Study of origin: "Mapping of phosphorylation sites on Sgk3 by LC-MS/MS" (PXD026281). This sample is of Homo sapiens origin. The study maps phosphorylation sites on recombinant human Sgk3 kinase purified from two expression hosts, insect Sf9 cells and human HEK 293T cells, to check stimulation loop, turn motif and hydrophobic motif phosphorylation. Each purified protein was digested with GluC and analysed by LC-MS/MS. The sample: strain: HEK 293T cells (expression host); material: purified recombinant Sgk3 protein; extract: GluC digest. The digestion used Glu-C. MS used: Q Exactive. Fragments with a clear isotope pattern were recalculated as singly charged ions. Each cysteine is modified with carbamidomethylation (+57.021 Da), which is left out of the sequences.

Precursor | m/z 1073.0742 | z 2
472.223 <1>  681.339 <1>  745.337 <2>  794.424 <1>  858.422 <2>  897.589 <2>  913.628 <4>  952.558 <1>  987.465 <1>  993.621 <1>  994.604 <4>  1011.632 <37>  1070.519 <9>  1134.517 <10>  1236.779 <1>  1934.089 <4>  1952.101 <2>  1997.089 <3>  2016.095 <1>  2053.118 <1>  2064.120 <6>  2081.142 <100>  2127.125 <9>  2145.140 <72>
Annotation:
1134.517,y9
1011.632,b9
1070.519,y9-CH4SO
745.337,y12-NH3 2+
993.621,b9-H2O
994.604,b9-NH3
1934.089,b17-CH4SO
2145.140,p
Ranking:
  GLKRLAK[+42.0470]SDPM[+15.9949]VQCIIEE: 0.20
  GLK[+42.0470]RLAKSDPM[+15.9949]VQCIIEE: 0.15
The site of the modification is ambiguous.
Neutral mass: 2144.134 Da